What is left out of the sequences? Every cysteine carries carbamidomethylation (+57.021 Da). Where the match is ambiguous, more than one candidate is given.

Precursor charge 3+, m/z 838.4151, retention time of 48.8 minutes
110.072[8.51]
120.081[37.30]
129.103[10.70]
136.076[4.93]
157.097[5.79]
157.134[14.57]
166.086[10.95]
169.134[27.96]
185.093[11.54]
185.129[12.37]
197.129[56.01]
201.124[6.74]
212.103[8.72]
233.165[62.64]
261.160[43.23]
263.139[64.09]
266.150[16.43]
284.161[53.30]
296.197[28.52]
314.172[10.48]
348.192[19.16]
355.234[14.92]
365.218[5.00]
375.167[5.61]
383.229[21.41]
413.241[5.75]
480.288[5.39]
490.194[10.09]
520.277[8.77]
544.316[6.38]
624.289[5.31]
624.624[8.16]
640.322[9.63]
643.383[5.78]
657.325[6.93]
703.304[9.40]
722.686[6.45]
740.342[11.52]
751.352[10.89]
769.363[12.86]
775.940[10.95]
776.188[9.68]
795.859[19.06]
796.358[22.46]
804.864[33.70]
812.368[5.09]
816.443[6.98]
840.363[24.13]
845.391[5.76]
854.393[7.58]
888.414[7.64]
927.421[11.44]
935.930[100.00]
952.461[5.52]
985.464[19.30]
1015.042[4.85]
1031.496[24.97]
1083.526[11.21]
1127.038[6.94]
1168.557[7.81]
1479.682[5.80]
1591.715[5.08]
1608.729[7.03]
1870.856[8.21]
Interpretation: FLSPVVPNYDNVHPNYHKEPF
P(correct): 0.99
Molecular formula: C119H165N29O32 | Matched intensity: 72% | Source protein: Eukaryotic translation initiation factor 3 subunit L (EIF3L, Q9Y262) | Organism: Homo sapiens | Order not fixed by the main ion series: F1-L2, P4-V5, P7-V12, P14-H17, K18-E19
Peak identities: y15++ = 935.930; y2+ = 263.139; a2+ = 233.165; int(PV) = 197.129; int(SPV) = 284.161; b2+ = 261.160; immonium F = 120.081; int(PVV) = 296.197; int(PV-CO) = 169.134; y8+ = 1031.496; int(SPVV) = 383.229; y16++ = 985.464; b3+ = 348.192; int(SPV-H2O) = 266.150; int(PNYHKE) = 769.363; int(SP) = 185.093; y12-NH3++ = 740.342; y15-NH3++ = 927.421; y18++ = 1083.526; y1+ = 166.086; int(PNYD) = 490.194; int(PNYHK) = 640.322; int(PNYDNV) = 703.304; y4+ = 520.277; int(PN) = 212.103; immonium H = 110.072; y15+ = 1870.856; y9+ = 1168.557; y19++ = 1127.038; int(LS) = 201.124; y18+++ = 722.686; b5+ = 544.316; int(SP-CO) = 157.097; b6+ = 643.383; int(PNY) = 375.167; immonium Y = 136.076

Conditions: Taxon: Homo sapiens. Fragmentation was done with HCD.